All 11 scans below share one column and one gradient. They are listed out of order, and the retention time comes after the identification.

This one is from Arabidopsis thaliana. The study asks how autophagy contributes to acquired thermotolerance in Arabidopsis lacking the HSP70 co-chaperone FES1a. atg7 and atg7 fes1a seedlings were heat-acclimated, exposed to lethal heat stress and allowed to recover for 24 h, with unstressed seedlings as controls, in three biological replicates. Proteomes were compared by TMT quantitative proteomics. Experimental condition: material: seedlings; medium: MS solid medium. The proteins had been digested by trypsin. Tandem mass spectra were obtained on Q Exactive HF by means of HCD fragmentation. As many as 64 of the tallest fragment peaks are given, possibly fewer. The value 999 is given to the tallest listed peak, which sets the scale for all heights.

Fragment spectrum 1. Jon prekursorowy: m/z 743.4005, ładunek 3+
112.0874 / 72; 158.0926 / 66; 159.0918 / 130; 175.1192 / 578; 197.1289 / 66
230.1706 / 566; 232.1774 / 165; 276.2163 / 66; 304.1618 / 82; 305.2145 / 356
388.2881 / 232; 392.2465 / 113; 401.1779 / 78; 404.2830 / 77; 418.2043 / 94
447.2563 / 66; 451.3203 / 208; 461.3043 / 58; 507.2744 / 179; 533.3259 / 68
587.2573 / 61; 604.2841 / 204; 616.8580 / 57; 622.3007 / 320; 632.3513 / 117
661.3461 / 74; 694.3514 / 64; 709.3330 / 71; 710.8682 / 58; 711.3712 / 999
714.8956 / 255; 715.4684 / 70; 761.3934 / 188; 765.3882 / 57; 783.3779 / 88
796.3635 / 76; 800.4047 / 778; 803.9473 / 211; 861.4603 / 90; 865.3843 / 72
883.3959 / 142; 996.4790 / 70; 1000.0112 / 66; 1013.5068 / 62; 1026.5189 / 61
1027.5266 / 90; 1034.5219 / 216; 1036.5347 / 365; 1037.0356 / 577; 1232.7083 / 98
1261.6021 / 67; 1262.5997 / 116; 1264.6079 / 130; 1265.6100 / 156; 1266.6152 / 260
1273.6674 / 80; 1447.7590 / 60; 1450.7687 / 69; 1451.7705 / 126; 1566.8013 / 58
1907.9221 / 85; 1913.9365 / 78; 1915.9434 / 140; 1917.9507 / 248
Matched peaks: 175.12 = y1+ +R; 304.16 = y2+ +E; 418.20 = y3+ +N; 604.28 = y4+ +W; 800.40 = y6+ +PV; 1232.71 = y7+ +K(tmtpro); 616.86 = y7++; 803.95 = y11++; 861.46 = y12++ +D; 392.25 = b1+ +(tmtpro)-S; 507.27 = b2+ +D; 622.30 = b3+ +D; 709.33 = b4+ +S; 796.36 = b5+ +S; 883.40 = b6+ +S; 996.48 = b7+ +I; 714.90 = b8++ +K(tmtpro); 158.09 = y1-NH3+; 401.18 = y3-NH3+; 587.26 = y4-NH3+; 783.38 = y6-NH3+; 865.38 = b6-H2O+; 112.09 = immonium R-NH3; 159.09 = immonium W; 305.21 = cleaved tag
Peptide: (tmtpro)-SDDSSSIK(tmtpro)PVWNER
Confidence: 0.99
tR = 49.7 min

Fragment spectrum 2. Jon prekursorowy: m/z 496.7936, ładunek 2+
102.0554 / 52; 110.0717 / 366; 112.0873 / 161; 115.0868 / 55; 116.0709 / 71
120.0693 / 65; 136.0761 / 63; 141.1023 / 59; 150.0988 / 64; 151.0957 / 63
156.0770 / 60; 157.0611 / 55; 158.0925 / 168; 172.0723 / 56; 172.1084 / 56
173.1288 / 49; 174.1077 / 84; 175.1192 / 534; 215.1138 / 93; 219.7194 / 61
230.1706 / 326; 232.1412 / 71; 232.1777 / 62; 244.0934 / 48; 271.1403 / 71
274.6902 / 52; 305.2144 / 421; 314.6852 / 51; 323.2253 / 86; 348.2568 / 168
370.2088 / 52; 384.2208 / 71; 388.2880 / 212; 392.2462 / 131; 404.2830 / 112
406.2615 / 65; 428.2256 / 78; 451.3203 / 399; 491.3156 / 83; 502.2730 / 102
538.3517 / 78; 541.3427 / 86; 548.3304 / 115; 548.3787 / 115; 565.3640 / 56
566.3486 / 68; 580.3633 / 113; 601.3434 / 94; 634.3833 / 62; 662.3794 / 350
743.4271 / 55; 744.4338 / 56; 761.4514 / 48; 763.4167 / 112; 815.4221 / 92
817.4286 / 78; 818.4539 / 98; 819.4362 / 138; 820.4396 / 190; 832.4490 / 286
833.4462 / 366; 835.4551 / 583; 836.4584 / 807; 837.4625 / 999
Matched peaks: 175.12 = y1+ +R; 232.14 = y2+ +G; 502.27 = y5+ +GNV; 601.34 = y6+ +V; 392.25 = b1+ +(tmtpro)-S; 491.32 = b2+ +V; 548.33 = b3+ +G; 662.38 = b4+ +N; 761.45 = b5+ +V; 158.09 = y1-NH3+; 215.11 = y2-NH3+; 428.23 = y4-NH3+; 634.38 = a4+; 271.14 = int. VGN; 370.21 = int. VGNV; 112.09 = immonium R-NH3; 305.21 = cleaved tag
Peptide: (tmtpro)-SVGNVGR
Confidence: 0.99
tR = 20.5 min

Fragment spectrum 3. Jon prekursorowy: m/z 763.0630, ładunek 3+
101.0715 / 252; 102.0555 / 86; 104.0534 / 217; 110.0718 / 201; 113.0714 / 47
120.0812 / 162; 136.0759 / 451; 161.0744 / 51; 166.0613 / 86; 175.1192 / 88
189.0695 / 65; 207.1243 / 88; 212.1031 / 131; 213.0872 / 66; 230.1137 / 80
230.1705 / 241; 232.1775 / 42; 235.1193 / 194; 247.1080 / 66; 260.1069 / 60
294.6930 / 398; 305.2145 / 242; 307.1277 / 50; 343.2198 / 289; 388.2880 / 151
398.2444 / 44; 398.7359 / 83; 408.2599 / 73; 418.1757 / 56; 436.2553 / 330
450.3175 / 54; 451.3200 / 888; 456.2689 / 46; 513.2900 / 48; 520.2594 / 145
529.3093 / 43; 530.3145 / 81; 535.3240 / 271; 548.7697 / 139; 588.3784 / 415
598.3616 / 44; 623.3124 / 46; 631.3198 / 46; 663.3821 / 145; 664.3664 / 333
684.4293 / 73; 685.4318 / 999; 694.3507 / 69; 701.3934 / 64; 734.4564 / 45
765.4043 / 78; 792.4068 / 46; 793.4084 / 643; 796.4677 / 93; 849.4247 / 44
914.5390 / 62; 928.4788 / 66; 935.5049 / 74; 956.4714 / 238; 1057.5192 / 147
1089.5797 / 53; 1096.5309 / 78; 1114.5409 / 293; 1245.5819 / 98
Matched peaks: 451.32 = y1+ +K(tmtpro); 588.38 = y2+ +H; 294.69 = y2++; 685.43 = y3+ +P; 343.22 = y3++; 914.54 = y5+ +TQ; 436.26 = b1+ +(tmtpro)-M; 535.32 = b2+ +V; 664.37 = b3+ +E; 793.41 = b4+ +E; 956.47 = b5+ +Y; 1057.52 = b6+ +T; 1114.54 = b7+ +G; 1245.58 = b8+ +M; 796.47 = y4-NH3+; 398.74 = y4-NH3++; 513.29 = y6-NH3++; 1096.53 = b7-H2O+; 408.26 = a1+; 928.48 = a5+; 161.07 = int. GM-CO; 189.07 = int. GM; 207.12 = int. PH-CO; 212.10 = int. QT-H2O; 230.11 = int. QT; 235.12 = int. PH; 260.11 = int. MQ; 418.18 = int. TGMQ; 101.07 = immonium Q; 102.06 = immonium E; 104.05 = immonium M; 110.07 = immonium H; 136.08 = immonium Y; 305.21 = cleaved tag
Peptide: (tmtpro)-MVEEYTGMQTQPHK(tmtpro)
Confidence: 0.99
tR = 50.7 min

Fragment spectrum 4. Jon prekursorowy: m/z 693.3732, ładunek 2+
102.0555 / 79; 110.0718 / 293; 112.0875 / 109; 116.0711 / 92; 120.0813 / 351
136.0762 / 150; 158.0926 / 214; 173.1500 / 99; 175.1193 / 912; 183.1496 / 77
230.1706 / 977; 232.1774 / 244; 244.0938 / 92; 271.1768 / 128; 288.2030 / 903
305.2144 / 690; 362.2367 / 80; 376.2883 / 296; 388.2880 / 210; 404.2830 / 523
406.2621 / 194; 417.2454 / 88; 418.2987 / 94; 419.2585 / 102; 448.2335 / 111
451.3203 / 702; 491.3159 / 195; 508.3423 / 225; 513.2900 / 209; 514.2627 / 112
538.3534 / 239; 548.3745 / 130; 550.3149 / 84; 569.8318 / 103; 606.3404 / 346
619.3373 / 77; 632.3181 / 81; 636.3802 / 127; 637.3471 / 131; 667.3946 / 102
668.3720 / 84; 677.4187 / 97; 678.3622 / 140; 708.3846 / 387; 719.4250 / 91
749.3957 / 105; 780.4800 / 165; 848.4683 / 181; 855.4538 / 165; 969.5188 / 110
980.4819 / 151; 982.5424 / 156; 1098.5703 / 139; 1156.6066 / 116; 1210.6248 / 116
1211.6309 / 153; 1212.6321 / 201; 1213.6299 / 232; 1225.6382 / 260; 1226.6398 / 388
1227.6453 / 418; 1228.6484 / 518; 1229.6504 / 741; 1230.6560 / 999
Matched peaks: 175.12 = y1+ +R; 288.20 = y2+ +L; 417.25 = y3+ +E; 678.36 = y5+ +FN; 749.40 = y6+ +A; 980.48 = y9+ +GSS; 406.26 = b1+ +(tmtpro)-T; 550.31 = b3+ +GS; 637.35 = b4+ +S; 708.38 = b5+ +A; 855.45 = b6+ +F; 1211.63 = b9+ +NEL; 158.09 = y1-NH3+; 271.18 = y2-NH3+; 514.26 = y4-NH3+; 619.34 = b4-H2O+; 102.06 = immonium E; 112.09 = immonium R-NH3; 120.08 = immonium F; 305.21 = cleaved tag; 1212.63 = b9+ M+1; 1213.63 = b9+ M+2
Peptide: (tmtpro)-TGSSAFNELR
Confidence: 0.99
tR = 45.6 min

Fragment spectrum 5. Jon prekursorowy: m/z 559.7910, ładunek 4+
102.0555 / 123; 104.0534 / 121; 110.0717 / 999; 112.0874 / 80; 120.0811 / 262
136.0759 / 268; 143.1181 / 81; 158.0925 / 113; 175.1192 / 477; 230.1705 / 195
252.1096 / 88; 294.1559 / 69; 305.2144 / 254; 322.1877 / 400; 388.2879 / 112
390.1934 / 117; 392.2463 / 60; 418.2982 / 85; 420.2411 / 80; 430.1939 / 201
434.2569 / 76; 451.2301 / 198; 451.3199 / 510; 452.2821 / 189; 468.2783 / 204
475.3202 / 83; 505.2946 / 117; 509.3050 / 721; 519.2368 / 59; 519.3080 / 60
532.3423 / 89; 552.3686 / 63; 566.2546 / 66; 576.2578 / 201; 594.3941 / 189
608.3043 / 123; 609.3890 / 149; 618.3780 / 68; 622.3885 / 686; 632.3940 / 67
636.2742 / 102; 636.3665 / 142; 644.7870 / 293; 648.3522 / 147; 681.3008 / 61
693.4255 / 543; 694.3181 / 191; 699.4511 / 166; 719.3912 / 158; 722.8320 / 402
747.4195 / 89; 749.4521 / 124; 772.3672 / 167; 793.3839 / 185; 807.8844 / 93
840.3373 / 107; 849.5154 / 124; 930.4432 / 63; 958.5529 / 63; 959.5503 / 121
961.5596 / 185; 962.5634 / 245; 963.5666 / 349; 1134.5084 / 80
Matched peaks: 175.12 = y1+ +R; 322.19 = y2+ +F; 451.23 = y3+ +E; 566.25 = y4+ +D; 390.19 = y6++ +GR; 519.24 = y8++ +EE; 576.26 = y9++ +N; 644.79 = y10++ +H; 430.19 = y10+++; 694.32 = y11++ +V; 722.83 = y12++ +G; 772.37 = y13++ +V; 807.88 = y14++ +A; 452.28 = b1+ +(tmtpro)-F; 509.31 = b2+ +G; 622.39 = b3+ +L; 693.43 = b4+ +A; 849.52 = b6+ +VG; 158.09 = y1-NH3+; 636.27 = y10-NH3++; 594.39 = a3+; 252.11 = int. HN; 294.16 = int. GVH; 102.06 = immonium E; 110.07 = immonium H; 112.09 = immonium R-NH3; 120.08 = immonium F; 305.21 = cleaved tag
Peptide: (tmtpro)-FGLAVGVHNEEGRDEFR
Confidence: 0.99
Probably co-isolated: (tmtpro)-YPALHVEENFR (3+), giving 636.37 = b3+; 749.45 = b4+; 793.38 = y6+; 930.44 = y7+
tR = 54.1 min

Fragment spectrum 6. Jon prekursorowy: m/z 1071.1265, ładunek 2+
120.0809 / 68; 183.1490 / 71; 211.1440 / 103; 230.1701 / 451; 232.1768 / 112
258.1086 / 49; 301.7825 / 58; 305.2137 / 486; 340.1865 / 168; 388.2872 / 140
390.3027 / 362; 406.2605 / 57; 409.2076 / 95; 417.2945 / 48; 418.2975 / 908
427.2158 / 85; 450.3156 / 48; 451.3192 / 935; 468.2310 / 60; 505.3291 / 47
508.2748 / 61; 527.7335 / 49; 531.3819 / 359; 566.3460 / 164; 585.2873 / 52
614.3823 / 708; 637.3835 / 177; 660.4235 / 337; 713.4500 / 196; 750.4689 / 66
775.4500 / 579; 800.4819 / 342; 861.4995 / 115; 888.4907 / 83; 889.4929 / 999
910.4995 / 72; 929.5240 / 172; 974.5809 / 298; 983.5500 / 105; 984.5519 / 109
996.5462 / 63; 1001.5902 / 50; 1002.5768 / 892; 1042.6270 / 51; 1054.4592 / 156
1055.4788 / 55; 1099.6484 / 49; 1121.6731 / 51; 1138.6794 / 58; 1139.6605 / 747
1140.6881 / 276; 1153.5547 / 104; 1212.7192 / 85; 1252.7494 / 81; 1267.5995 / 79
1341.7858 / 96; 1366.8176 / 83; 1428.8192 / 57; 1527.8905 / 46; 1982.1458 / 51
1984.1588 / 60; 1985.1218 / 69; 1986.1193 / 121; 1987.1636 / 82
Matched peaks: 451.32 = y1+ +K(tmtpro); 614.38 = y2+ +Y; 713.45 = y3+ +V; 800.48 = y4+ +S; 929.52 = y5+ +E; 1139.66 = y7+ +PL; 1252.75 = y8+ +L; 418.30 = b1+ +(tmtpro)-L; 531.38 = b2+ +L; 660.42 = b3+ +E; 775.45 = b4+ +D; 889.49 = b5+ +N; 1002.58 = b6+ +L; 1212.72 = b8+ +PL; 390.30 = a1+; 861.50 = a5+; 974.58 = a6+; 183.15 = int. LP-CO; 211.14 = int. LP; 340.19 = int. PLE; 427.22 = int. PLES; 305.21 = cleaved tag
Peptide: (tmtpro)-LLEDNLPLESVYK(tmtpro)
Confidence: 0.99
tR = 77.3 min

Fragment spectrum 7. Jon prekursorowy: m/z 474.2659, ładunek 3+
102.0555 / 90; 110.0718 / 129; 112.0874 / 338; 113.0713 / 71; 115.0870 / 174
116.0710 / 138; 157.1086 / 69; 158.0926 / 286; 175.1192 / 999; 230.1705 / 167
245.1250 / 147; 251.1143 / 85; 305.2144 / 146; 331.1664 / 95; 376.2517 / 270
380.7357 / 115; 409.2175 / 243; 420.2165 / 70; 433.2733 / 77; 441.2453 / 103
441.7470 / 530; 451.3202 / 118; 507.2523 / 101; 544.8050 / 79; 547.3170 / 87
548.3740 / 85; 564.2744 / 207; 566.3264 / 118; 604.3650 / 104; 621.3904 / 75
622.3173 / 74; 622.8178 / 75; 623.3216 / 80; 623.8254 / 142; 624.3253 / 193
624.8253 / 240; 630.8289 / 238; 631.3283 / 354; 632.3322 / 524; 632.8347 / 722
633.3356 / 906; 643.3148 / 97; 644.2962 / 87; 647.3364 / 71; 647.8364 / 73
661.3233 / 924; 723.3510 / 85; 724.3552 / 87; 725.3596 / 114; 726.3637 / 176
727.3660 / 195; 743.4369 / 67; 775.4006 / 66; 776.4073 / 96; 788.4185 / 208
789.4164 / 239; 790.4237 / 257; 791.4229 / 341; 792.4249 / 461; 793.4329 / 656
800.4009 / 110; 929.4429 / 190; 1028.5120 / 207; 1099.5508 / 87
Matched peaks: 175.12 = y1+ +R; 420.22 = y4+ +SAS; 507.25 = y5+ +S; 564.27 = y6+ +G; 661.32 = y7+ +P; 331.17 = y7++; 409.22 = y8++ +R; 376.25 = b1+ +(tmtpro)-A; 604.37 = b3+ +VE; 380.74 = b4++ +R; 544.81 = b8++; 157.11 = y1-H2O+; 158.09 = y1-NH3+; 245.13 = y2-NH3+; 643.31 = y7-H2O+; 644.30 = y7-NH3+; 800.40 = y8-NH3+; 929.44 = y9-NH3+; 1028.51 = y10-NH3+; 743.44 = b4-NH3+; 102.06 = immonium E; 112.09 = immonium R-NH3; 305.21 = cleaved tag
Peptide: (tmtpro)-AVERPGSSASR
Confidence: 0.99
tR = 13.8 min

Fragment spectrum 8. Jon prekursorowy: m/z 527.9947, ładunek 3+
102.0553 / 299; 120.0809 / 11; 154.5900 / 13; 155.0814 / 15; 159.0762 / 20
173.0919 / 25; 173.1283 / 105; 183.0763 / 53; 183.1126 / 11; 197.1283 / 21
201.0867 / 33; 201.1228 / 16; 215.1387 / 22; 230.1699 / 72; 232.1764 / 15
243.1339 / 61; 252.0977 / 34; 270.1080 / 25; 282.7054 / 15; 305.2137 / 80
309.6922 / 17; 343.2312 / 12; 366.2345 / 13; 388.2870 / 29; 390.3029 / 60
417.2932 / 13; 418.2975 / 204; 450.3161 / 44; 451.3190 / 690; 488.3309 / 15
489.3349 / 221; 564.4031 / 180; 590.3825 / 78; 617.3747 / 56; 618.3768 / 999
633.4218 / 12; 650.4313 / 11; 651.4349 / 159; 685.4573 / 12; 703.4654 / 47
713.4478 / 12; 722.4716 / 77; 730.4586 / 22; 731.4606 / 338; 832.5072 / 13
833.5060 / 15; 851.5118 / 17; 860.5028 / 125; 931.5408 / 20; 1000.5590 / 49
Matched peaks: 451.32 = y1+ +K(tmtpro); 564.40 = y2+ +L; 282.71 = y2++; 651.43 = y3+ +S; 722.47 = y4+ +A; 851.51 = y5+ +E; 418.30 = b1+ +(tmtpro)-I; 489.33 = b2+ +A; 618.38 = b3+ +E; 731.46 = b4+ +I; 860.50 = b5+ +E; 931.54 = b6+ +A; 633.42 = y3-H2O+; 833.51 = y5-H2O+; 713.45 = b4-H2O+; 1000.56 = b7-H2O+; 390.30 = a1+; 590.38 = a3+; 703.47 = a4+; 832.51 = a5+; 159.08 = int. AS; 173.09 = int. AE-CO; 173.13 = int. SL-CO; 183.08 = int. AE-H2O; 183.11 = int. SL-H2O; 201.09 = int. AE; 201.12 = int. SL; 215.14 = int. EI-CO; 243.13 = int. EI; 102.06 = immonium E; 305.21 = cleaved tag
Peptide: (tmtpro)-IAEIEASLK(tmtpro)
Confidence: 0.99
tR = 75.4 min

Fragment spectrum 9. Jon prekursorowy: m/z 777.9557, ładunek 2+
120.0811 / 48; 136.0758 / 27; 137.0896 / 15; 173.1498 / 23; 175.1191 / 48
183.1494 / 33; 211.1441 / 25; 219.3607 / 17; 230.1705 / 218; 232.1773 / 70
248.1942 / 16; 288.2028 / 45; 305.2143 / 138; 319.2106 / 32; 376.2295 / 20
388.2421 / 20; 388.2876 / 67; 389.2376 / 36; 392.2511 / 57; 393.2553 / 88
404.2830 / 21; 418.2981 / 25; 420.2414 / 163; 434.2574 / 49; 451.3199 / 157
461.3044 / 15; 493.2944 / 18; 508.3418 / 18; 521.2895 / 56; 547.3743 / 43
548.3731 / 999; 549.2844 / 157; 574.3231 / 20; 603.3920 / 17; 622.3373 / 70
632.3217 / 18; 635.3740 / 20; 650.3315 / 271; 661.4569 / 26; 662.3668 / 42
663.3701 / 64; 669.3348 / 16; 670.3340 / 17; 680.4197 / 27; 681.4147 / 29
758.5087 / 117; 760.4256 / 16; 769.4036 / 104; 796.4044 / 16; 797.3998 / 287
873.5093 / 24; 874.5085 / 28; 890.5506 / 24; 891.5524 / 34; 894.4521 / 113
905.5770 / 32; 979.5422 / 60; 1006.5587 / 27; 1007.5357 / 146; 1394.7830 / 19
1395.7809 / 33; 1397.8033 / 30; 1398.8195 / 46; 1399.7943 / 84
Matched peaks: 451.32 = y1+ +K(tmtpro); 548.37 = y2+ +P; 661.46 = y3+ +I; 758.51 = y4+ +P; 905.58 = y5+ +F; 420.24 = b1+ +(tmtpro)-D; 521.29 = b2+ +T; 650.33 = b3+ +E; 797.40 = b4+ +F; 894.45 = b5+ +P; 1007.54 = b6+ +I; 632.32 = b3-H2O+; 493.29 = a2+; 622.34 = a3+; 769.40 = a4+; 979.54 = a6+; 183.15 = int. PI-CO; 211.14 = int. PI; 120.08 = immonium F; 305.21 = cleaved tag
Peptide: (tmtpro)-DTEFPIPK(tmtpro)
Confidence: 0.99
tR = 62.7 min

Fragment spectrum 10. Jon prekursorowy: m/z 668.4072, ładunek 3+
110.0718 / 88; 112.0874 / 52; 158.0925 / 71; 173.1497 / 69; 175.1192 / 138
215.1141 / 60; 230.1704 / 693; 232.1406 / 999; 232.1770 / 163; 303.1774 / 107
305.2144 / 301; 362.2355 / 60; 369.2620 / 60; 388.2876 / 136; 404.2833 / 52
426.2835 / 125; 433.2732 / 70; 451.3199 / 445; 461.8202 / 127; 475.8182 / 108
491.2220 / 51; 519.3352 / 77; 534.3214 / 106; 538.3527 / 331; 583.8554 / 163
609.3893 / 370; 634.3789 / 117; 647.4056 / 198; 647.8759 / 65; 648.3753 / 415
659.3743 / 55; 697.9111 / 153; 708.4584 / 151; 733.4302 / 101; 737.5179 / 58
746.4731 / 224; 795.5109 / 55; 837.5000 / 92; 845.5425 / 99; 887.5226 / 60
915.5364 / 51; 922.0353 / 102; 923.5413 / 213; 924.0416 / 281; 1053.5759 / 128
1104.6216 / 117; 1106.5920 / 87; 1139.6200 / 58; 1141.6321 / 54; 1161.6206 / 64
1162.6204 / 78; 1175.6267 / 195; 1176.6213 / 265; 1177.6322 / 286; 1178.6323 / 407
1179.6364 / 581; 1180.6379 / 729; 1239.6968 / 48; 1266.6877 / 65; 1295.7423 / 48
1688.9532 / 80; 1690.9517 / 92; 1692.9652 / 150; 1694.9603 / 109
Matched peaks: 451.32 = y1+ +K(tmtpro); 538.35 = y2+ +S; 609.39 = y3+ +A; 708.46 = y4+ +V; 837.50 = y5+ +E; 1053.58 = y7+ +SE; 1266.69 = y9+ +NV; 737.52 = b1+ +(tmtpro)-K(tmtpro); 369.26 = b1++; 426.28 = b2++ +N; 475.82 = b3++ +V; 519.34 = b4++ +S; 583.86 = b5++ +E; 1295.74 = b6+ +E; 648.38 = b6++; 697.91 = b7++ +V; 733.43 = b8++ +A; 305.21 = cleaved tag
Peptide: (tmtpro)-K(tmtpro)NVSEEVASK(tmtpro)
Confidence: 0.99
Probably co-isolated: (tmtpro)-GATLVVSGDGR (2+), giving 175.12 = y1+; 232.14 = y2+; 433.27 = b2+; 491.22 = y5+; 534.32 = b3+; 647.41 = b4+; 746.47 = b5+; 845.54 = b6+; 1104.62 = b9+
tR = 38.6 min

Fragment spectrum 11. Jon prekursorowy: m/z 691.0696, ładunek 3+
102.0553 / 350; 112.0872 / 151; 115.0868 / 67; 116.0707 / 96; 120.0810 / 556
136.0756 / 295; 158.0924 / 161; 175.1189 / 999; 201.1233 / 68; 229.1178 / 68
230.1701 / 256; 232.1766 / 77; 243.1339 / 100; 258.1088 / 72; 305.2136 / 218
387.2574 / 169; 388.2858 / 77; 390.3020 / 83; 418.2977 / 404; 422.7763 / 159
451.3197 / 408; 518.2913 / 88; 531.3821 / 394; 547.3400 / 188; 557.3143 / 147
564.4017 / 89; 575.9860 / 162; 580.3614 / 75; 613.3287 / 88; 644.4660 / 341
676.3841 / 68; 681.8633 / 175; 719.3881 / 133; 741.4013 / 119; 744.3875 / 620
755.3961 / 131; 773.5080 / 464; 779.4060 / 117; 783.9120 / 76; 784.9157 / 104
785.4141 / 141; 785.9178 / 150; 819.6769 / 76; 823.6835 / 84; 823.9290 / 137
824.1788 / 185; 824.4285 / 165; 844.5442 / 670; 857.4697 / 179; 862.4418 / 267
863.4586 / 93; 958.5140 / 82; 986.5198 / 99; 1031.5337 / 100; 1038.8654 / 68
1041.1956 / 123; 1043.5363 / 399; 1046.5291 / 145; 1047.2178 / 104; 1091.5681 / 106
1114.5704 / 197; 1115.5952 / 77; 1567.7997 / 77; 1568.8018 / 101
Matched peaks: 175.12 = y1+ +R; 518.29 = y4+ +ETI; 744.39 = y6+ +PE; 857.47 = y7+ +L; 986.52 = y8+ +E; 1043.54 = y9+ +G; 1114.57 = y10+ +A; 418.30 = b1+ +(tmtpro)-L; 531.38 = b2+ +L; 644.47 = b3+ +L; 773.51 = b4+ +E; 844.54 = b5+ +A; 158.09 = y1-NH3+; 390.30 = a1+; 243.13 = int. LE; 258.11 = int. AGE; 102.06 = immonium E; 112.09 = immonium R-NH3; 305.21 = cleaved tag
Peptide: (tmtpro)-LLLEALAGELPEETIR
Confidence: 0.99
tR = 81.8 min